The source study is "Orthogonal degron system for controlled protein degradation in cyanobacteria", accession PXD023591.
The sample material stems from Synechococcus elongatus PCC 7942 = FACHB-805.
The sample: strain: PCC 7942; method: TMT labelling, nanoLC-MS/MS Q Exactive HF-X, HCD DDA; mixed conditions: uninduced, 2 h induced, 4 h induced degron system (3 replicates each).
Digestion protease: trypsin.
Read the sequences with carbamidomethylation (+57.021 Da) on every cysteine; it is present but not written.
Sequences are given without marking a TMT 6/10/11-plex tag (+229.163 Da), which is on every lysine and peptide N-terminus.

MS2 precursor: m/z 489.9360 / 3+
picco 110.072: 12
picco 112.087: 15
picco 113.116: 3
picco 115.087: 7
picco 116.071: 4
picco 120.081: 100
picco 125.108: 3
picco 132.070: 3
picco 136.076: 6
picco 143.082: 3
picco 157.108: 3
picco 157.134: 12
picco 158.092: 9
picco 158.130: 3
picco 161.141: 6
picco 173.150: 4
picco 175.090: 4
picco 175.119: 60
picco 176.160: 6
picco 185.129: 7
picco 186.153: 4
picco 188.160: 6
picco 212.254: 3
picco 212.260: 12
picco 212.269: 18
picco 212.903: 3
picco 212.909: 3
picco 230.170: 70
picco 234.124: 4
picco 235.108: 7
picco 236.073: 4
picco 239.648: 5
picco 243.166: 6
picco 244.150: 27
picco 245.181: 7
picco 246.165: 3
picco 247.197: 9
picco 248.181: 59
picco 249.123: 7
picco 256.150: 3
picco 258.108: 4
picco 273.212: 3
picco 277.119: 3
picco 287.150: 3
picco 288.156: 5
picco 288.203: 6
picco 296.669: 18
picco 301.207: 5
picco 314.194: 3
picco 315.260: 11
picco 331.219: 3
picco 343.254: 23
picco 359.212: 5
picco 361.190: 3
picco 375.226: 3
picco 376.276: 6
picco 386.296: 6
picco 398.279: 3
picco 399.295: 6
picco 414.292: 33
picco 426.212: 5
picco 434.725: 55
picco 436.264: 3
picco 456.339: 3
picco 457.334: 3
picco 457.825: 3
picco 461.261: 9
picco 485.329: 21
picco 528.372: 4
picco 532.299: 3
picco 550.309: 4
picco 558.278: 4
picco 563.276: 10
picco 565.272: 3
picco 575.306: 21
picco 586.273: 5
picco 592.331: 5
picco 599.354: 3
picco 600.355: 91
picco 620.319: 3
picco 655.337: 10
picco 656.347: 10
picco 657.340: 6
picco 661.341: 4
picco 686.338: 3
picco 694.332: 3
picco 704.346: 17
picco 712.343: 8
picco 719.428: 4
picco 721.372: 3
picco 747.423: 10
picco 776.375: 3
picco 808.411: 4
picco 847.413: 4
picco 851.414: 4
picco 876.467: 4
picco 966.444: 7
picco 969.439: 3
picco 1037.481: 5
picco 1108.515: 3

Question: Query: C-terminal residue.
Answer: Arginine, R.

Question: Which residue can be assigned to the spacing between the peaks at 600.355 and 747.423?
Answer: A residue mass of 147.068, that of phenylalanine (F), matches the observed gap of 147.068.

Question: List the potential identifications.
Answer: LAADFENFRR [99%]

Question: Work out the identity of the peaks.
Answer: R-NH3 immonium at 112.087 | AA-CO internal at 115.087 | F immonium at 120.081 | AA internal at 143.082 | y1-H2O at 157.108 | y1-NH3 at 158.092 | y1 at 175.119 | intact tag at 230.170 | y3^2 at 239.648 | FE-CO internal at 249.123 | AAD internal at 258.108 | FE internal at 277.119 | y4-NH3^2 at 288.156 | y4^2 at 296.669 | y2-NH3 at 314.194 | a1 at 315.260 | y2 at 331.219 | b1 at 343.254 | y5^2 at 361.190 | a2 at 386.296 | b2 at 414.292 | y6-NH3^2 at 426.212 | y6^2 at 434.725 | a3 at 457.334 | y3-NH3 at 461.261 | b3 at 485.329 | y9^2 at 563.276 | y4-NH3 at 575.306 | y4 at 592.331 | b4 at 600.355 | y5-NH3 at 704.346 | a5 at 719.428 | y5 at 721.372 | b5 at 747.423 | y6-NH3 at 851.414 | b6 at 876.467 | y7-NH3 at 966.444 | y8-NH3 at 1037.481 | y9-NH3 at 1108.515

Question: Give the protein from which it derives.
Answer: Protein GrpE (grpE, Q59984), residues 67 to 76; it is shared, with other genes numbering 1.

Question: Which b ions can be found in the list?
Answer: b1, b2, b3, b4, b5 and b6.